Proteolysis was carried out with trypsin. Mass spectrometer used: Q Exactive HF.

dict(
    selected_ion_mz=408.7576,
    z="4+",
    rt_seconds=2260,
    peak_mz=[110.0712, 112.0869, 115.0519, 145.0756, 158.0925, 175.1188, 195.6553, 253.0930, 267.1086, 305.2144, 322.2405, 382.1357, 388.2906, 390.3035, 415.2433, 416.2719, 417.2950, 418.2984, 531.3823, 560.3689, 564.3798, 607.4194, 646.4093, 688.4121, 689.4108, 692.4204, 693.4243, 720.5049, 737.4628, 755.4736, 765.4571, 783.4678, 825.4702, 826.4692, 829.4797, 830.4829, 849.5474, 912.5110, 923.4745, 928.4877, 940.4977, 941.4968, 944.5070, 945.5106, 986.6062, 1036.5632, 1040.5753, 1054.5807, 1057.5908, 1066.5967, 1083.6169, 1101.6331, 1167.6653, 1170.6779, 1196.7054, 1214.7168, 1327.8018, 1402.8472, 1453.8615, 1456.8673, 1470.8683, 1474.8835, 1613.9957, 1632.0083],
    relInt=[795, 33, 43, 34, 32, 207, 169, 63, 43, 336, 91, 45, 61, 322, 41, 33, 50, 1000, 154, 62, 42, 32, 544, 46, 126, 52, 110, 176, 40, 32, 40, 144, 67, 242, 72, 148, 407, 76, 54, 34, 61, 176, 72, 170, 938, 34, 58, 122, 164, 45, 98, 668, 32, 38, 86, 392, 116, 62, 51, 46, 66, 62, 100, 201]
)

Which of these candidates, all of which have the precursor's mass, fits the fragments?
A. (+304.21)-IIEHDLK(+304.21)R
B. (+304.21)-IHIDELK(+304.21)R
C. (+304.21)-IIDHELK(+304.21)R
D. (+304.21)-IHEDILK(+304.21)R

C fits best. How many b and y ions does each candidate match? 8 for A, 8 for B, 12 for C and 7 for D.

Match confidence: very high
Annotated peaks: 110.0712 immonium H; 112.0869 immonium R-NH3; 158.0925 y1-NH3; 175.1188 y1; 253.0930 int DH; 267.1086 int HE; 305.2144 tag ion; 382.1357 int DHE; 390.3035 a1; 416.2719 y4-H2O²⁺; 418.2984 b1; 531.3823 b2; 607.4194 y2; 646.4093 b3; 720.5049 y3; 755.4736 a4; 765.4571 b4-H2O; 783.4678 b4; 849.5474 y4; 912.5110 b5; 986.6062 y5; 1083.6169 y6-H2O; 1101.6331 y6; 1196.7054 y7-H2O; 1214.7168 y7; 1632.0083 precursor